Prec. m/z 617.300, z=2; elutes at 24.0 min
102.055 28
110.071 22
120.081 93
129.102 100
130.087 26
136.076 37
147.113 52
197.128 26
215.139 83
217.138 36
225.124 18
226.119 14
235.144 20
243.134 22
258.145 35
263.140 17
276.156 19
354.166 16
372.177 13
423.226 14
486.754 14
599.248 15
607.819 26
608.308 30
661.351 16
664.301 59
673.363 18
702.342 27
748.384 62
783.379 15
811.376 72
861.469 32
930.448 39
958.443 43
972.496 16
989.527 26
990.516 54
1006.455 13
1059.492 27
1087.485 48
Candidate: ARSGYEFFEK (confidence 0.99)
Modifications: none
Calculated monoisotopic mass: 1232.5826 Da
Explained intensity: 54%
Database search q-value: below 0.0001
Taxon: Cellulophaga lytica
Order taken from the database: A1-R2, S3-E6
Identified fragments: y1-H2O 129.102 | imm(F) 120.081 | b7 811.376 | b6 664.301 | y1 147.113 | b9 1087.485 | b8 958.443 | a8 930.448 | imm(Y) 136.076 | y2-H2O 258.145 | imm(E) 102.055 | a9 1059.492 | y1-NH3 130.087 | y2 276.156 | a7 783.379 | y3 423.226 | y8 1006.455

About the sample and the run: The study's record names Cellulophaga lytica and Pseudosulfitobacter pseudonitzschiae. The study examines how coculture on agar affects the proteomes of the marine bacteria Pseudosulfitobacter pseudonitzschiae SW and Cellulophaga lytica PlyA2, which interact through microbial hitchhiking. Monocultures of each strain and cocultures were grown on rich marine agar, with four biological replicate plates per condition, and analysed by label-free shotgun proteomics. The sample: material: cells from agar colonies; medium: RMAR agar (1.2% agar). Cleaved with trypsin. Acquisition: HCD on Orbitrap Exploris 480.